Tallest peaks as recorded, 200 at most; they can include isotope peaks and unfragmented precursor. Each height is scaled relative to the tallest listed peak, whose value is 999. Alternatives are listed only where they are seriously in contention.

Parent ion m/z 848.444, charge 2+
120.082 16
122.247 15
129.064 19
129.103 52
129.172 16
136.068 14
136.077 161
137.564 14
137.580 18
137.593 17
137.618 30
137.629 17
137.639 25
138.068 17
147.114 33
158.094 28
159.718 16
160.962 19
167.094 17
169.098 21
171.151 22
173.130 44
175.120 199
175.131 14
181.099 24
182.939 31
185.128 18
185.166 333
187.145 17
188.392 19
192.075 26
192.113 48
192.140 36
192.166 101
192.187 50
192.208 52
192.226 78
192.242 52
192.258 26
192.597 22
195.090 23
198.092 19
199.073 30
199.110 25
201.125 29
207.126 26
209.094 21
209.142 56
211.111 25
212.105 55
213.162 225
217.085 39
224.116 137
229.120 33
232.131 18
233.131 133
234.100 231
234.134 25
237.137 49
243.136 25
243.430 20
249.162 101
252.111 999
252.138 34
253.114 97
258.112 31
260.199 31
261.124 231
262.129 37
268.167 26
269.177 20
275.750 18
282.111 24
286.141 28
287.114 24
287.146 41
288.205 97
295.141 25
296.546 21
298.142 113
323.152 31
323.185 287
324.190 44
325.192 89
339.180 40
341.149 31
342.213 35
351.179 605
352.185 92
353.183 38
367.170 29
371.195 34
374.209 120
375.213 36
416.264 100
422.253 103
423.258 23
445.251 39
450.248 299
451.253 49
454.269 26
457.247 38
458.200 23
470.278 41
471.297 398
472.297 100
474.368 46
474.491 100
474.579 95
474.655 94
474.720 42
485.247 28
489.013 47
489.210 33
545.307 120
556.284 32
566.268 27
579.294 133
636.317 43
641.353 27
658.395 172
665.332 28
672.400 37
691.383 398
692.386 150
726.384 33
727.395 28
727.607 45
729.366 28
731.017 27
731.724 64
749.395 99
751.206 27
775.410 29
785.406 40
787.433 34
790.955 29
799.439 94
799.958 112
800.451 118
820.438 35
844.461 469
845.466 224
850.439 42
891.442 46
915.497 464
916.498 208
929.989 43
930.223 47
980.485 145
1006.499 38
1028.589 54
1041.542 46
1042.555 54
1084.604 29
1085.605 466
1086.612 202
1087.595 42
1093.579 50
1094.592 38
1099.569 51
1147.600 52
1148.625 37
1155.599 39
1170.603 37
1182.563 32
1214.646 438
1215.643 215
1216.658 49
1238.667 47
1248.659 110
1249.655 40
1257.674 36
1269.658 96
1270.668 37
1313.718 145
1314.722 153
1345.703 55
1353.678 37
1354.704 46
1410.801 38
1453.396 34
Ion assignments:
m/z 915.497: b7
m/z 916.498: b7 iso1
m/z 175.120: y1
m/z 136.077: immonium Y
m/z 353.183: b3-H2O
m/z 371.195: b3
m/z 787.433: b6
m/z 258.112: b2
m/z 775.410: y11-H2O^2
m/z 158.094: y1-NH3
m/z 120.082: immonium F
Best hit: QELRFIQYWQER
Confidence: 0.85
Modifications: none
Elemental formula: C78H114N22O21
Monoisotopic mass: 1694.8529 Da
Share of listed intensity explained: 8%
Bond coverage: 5 of 11
Order not shown by the fragments: Q1-E2, R4-I6, Y8-E11

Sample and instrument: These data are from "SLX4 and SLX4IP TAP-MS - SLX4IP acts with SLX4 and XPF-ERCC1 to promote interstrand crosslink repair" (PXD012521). Organism of origin: Homo sapiens. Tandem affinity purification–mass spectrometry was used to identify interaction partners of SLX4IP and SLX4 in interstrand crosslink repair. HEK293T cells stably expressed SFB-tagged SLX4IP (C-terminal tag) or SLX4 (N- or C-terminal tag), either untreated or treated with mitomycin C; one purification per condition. The sample: strain: HEK293T; material: cells; genotype: stable expression of C-terminal SFB-tagged SLX4IP; treatment: mitomycin C; dose: 100 ng/ml; time: 24 h; extract: tandem affinity purification (streptavidin and S-protein beads). Enzyme used for proteolysis: trypsin. Acquisition: HCD on Q Exactive.